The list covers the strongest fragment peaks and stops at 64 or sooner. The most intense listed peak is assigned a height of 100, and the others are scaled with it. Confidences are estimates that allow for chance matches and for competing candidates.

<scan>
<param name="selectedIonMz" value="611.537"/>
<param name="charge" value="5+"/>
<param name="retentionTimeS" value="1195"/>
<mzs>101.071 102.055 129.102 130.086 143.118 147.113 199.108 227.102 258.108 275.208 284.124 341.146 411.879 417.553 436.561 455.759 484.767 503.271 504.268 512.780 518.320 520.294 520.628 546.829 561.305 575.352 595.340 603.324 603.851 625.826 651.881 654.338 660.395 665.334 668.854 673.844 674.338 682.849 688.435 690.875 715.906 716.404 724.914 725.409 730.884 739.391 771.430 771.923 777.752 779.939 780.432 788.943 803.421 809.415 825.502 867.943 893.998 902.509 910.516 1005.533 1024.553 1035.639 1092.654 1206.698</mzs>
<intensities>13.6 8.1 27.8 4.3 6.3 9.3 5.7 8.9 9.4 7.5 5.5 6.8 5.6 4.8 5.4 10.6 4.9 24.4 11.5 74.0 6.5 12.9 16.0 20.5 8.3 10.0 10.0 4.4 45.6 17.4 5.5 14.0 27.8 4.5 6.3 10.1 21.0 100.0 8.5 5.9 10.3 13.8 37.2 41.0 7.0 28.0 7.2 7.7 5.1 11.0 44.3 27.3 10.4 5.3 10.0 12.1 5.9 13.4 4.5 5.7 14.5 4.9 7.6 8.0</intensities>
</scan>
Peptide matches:
#1 KAVRPTEQNPEGGIQEINGPIHISNVKK [confident, 99%]
Formula: C132H221N41O42; Calculated mass: 3052.6418 Da; From protein: Large ribosomal subunit protein uL24 (rplX, B2UQM2); Position in protein: 46-73; Neutral mass: 3052.649 Da
Fragment annotation:
ion	m/z
imm. Q	101.071
imm. E	102.055
y1-H2O	129.102
y1-NH3	130.086
y1	147.113
internal PT	199.108
internal PE	227.102
internal EQ	258.108
y2	275.208
internal PEG	284.124
internal NPE	341.146
b11(3+)	417.553
b12(3+)	436.561
b8(2+)	455.759
b9-NH3(2+)	504.268
b9(2+)	512.780
y9(2+)	518.320
y10(2+)	546.829
b10(2+)	561.305
y5	575.352
y11-NH3(2+)	595.340
y11(2+)	603.851
b11(2+)	625.826
y12-NH3(2+)	651.881
b12(2+)	654.338
y12(2+)	660.395
b13-H2O(2+)	673.844
b13-NH3(2+)	674.338
b13(2+)	682.849
y6	688.435
y13-H2O(2+)	715.906
y13-NH3(2+)	716.404
y13(2+)	724.914
b14-NH3(2+)	730.884
b14(2+)	739.391
y14-H2O(2+)	779.939
y14-NH3(2+)	780.432
y14(2+)	788.943
b15(2+)	803.421
y7	825.502
b16(2+)	867.943
y17-NH3(2+)	893.998
y17(2+)	902.509
b8	910.516
b9	1024.553
y9	1035.639
y10	1092.654
y11	1206.698

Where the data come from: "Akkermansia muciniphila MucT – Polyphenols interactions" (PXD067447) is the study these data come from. This one is from Akkermansia muciniphila ATCC BAA-835. Recorded for this sample: strain: MucT (ATCC BAA-835); material: cells; medium: basal medium; treatment: vehicle control; time: 21 h. Digestion was done with trypsin. Precursors were fragmented using HCD; instrument: Orbitrap Exploris 480.